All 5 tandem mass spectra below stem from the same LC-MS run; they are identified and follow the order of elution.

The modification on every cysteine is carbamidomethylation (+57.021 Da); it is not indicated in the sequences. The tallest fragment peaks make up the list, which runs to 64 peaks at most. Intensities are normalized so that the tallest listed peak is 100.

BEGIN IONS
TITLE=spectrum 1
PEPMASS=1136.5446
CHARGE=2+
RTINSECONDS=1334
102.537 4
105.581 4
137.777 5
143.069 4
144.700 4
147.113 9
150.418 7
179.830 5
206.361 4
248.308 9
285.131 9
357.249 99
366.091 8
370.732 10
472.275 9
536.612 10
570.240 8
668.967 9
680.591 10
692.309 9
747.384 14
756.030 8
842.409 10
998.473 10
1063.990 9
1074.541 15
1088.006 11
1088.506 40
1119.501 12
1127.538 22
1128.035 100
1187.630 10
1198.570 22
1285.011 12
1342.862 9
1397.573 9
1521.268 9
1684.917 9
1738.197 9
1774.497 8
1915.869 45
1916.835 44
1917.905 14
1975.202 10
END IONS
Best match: RNSNQLENNQPTESSTDPIK
Estimated confidence: 0.90
Modified residues: none
Cleavages seen: 6 of 19
What each peak is: y1 at 147.11; y3 at 357.25; y4 at 472.28; y7 at 747.38; b7 at 842.41; y10 at 1074.54; precursor-18^2 at 1127.54; precursor-17^2 at 1128.04; b10 at 1198.57; b17 at 1915.87

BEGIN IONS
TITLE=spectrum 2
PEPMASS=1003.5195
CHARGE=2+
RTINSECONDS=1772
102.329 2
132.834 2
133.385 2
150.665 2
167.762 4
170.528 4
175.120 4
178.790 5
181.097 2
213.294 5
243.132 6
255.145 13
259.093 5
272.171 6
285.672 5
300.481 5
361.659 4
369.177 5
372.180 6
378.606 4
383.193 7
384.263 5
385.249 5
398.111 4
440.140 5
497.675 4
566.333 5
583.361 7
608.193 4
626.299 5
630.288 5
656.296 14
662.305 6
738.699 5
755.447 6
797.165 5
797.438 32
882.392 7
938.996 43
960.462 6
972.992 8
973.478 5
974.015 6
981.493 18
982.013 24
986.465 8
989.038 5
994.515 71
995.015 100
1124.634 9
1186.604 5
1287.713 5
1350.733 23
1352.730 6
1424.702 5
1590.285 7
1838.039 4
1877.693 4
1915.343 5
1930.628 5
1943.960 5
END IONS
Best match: EGPESRPEGAAVAATPTLPR
Estimated confidence: 0.90
Modified residues: none
Cleavages seen: 9 of 19
What each peak is: y1 at 175.12; y2-17 at 255.15; y2 at 272.17; y3 at 385.25; y5-17 at 566.33; y5 at 583.36; b13^2 at 626.30; b6 at 656.30; y7 at 755.45; y16^2 at 797.44; b8 at 882.39; y19^2 at 939.00; precursor-18^2 at 994.52; precursor-17^2 at 995.02; y12 at 1124.63; y14 at 1350.73

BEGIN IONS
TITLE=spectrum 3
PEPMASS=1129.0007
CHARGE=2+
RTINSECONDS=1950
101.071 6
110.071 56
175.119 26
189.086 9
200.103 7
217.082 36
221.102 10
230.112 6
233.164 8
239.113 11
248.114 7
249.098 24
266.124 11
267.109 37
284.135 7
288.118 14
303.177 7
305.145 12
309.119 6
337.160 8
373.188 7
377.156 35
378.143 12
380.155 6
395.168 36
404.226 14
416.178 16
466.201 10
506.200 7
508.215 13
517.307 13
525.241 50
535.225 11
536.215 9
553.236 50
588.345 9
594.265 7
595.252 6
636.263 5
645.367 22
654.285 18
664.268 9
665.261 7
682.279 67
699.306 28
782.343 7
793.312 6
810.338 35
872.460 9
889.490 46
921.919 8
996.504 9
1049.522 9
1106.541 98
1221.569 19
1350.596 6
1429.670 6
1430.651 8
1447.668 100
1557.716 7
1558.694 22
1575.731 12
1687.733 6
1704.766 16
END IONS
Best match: SEAQHEQPEDGCPFGALTQR
Estimated confidence: 0.99
Modified residues: only the fixed ones
Cleavages seen: 16 of 19
What each peak is: imm. Q at 101.07; imm. H at 110.07; y1 at 175.12; a2 at 189.09; AQ internal at 200.10; b2 at 217.08; TQ internal at 230.11; HE-28 internal at 239.11; HE-18 internal at 249.10; QH internal at 266.12; HE internal at 267.11; b3 at 288.12; y2 at 303.18; AQH internal at 337.16; PFGA internal at 373.19; QHE-18 internal at 377.16; QHE internal at 395.17; y3 at 404.23; b4 at 416.18; EAQH internal at 466.20; y4 at 517.31; a5 at 525.24; b5-18 at 535.23; b5-17 at 536.22; b5 at 553.24; y5 at 588.35; y6 at 645.37; a6 at 654.29; b6-18 at 664.27; b6 at 682.28; a7 at 782.34; b7-17 at 793.31; b7 at 810.34; y8-17 at 872.46; y8 at 889.49; y9 at 1049.52; y10 at 1106.54; y11 at 1221.57; y13 at 1447.67; y14-18 at 1557.72; y14-17 at 1558.69; y14 at 1575.73; y15-17 at 1687.73; y15 at 1704.77

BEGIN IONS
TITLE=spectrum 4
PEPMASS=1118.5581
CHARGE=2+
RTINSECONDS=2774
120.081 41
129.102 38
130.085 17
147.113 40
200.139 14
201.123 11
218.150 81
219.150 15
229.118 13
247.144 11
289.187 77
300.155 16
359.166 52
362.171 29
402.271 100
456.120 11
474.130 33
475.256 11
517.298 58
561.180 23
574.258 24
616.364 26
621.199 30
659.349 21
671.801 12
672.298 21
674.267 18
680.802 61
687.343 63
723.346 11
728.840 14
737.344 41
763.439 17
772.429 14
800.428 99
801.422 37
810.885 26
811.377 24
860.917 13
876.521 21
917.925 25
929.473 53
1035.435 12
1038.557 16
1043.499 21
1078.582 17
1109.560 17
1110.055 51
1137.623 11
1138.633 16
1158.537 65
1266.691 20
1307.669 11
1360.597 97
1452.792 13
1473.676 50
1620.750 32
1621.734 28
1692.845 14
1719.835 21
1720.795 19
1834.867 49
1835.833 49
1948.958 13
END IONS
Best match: RSDSQIIENDSDLFVDLAAK
Estimated confidence: 0.99
Modified residues: none
Cleavages seen: 14 of 19
What each peak is: imm. F at 120.08; y1-18 at 129.10; y1-17 at 130.09; y1 at 147.11; y2-18 at 200.14; y2-17 at 201.12; y2 at 218.15; FV-28 internal at 219.15; DL internal at 229.12; FV internal at 247.14; y3 at 289.19; DLA internal at 300.16; b3 at 359.17; FVD internal at 362.17; y4 at 402.27; DLFV internal at 475.26; y5 at 517.30; b5 at 574.26; y6 at 616.36; a6 at 659.35; b12-18^2 at 671.80; b12^2 at 680.80; b6 at 687.34; b13^2 at 737.34; y7 at 763.44; a7 at 772.43; b7 at 800.43; b14^2 at 810.89; y8 at 876.52; b16^2 at 917.93; b8 at 929.47; y10 at 1078.58; precursor-18^2 at 1109.56; precursor-17^2 at 1110.06; b10 at 1158.54; b12 at 1360.60; b13 at 1473.68; b14 at 1620.75; b15 at 1719.84

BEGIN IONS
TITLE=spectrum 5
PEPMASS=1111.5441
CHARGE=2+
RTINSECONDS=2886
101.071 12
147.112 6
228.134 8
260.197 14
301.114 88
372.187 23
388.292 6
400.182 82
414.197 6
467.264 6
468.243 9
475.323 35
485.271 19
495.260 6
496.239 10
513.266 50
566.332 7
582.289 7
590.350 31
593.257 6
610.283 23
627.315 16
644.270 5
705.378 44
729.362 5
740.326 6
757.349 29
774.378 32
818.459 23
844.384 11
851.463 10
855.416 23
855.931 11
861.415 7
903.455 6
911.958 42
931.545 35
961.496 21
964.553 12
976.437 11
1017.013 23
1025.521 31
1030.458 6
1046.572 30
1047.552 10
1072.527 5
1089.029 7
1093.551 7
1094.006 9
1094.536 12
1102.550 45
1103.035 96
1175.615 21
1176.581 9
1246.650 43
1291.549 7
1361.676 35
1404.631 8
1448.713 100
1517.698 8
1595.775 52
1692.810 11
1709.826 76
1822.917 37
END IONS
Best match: GDQVLNFSDAEDLIDDSKLK
Estimated confidence: 0.99
Modified residues: none
Cleavages seen: 18 of 19
What each peak is: imm. Q at 101.07; y1 at 147.11; QV internal at 228.13; y2 at 260.20; b3 at 301.11; a4 at 372.19; y3 at 388.29; b4 at 400.18; y4 at 475.32; a5 at 485.27; b5-18 at 495.26; b5-17 at 496.24; b5 at 513.27; y5 at 590.35; b6-17 at 610.28; b6 at 627.32; y6 at 705.38; b7-17 at 757.35; b7 at 774.38; y7 at 818.46; b8-17 at 844.38; y15^2 at 855.42; b8 at 861.42; y16^2 at 911.96; y8 at 931.55; y17^2 at 961.50; b9 at 976.44; y18-17^2 at 1017.01; y18^2 at 1025.52; y9 at 1046.57; precursor-17^2 at 1103.04; y10 at 1175.62; y11 at 1246.65; b12 at 1291.55; y12 at 1361.68; b13 at 1404.63; y13 at 1448.71; b14 at 1517.70; y14 at 1595.78; y15-17 at 1692.81; y15 at 1709.83; y16 at 1822.92

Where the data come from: Recorded for this sample: run type: standard. The technique used to fragment the peptides was HCD. Sample: chemically synthesised peptides.